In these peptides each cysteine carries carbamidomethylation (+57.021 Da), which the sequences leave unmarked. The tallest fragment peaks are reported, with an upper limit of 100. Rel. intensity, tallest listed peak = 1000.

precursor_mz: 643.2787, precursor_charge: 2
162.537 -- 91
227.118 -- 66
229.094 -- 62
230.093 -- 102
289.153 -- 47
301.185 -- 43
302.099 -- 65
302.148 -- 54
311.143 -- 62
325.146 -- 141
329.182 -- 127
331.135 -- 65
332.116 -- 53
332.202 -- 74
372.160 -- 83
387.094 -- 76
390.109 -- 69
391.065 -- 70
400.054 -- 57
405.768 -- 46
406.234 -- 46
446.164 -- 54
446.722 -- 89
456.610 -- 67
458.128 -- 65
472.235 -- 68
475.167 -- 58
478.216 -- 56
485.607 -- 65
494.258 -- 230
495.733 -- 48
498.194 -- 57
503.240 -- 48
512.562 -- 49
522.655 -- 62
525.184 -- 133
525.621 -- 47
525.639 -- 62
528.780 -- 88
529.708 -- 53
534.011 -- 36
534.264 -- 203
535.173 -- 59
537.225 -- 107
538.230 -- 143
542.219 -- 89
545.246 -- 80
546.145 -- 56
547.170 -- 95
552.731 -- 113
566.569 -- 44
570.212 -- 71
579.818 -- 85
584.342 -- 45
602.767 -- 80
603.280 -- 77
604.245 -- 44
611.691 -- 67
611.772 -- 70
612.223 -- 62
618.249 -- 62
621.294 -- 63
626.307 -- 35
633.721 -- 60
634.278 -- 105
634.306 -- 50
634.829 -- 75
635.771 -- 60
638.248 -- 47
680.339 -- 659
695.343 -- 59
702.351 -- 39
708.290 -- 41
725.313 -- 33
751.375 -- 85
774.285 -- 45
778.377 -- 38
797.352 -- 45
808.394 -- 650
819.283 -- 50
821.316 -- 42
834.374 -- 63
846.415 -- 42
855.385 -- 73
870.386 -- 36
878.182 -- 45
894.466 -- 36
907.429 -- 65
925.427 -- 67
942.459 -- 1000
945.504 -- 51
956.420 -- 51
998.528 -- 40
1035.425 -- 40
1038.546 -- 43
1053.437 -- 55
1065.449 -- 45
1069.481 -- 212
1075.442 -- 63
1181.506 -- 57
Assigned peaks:
m/z 329.18: y3-H2O
m/z 478.22: y8^2
m/z 494.26: y4
m/z 535.17: b5
m/z 542.22: b6-CH4SO
m/z 634.28: precursor-H2O^2
m/z 680.34: y5
m/z 751.38: y6
m/z 774.29: b7-H2O
m/z 808.39: y7
m/z 1069.48: y9
m/z 1075.44: b10-CH4SO
Best match: DTNM[Oxidation]GAWFEAK (secure)
Mods: oxidation on M4; Molecular formula: C56H80N14O19S; Precursor mass error: -1.3 ppm; Intensity explained: 27%; Protein: E3 ubiquitin-protein ligase UHRF1 (UHRF1, A7E320); Position in protein: 151-161; Protein's organism: Bos taurus; Observed mass: 1284.543 Da; Order not fixed by the main ion series: D1-T2, F8-K11

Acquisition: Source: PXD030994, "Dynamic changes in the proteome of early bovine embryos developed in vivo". The material is from Bos taurus. Sample details: strain: Holstein (donor dams); material: pooled embryos; setting: developed in vivo; time: blastocyst. Proteins were subjected to digestion with trypsin. MS used: timsTOF Pro.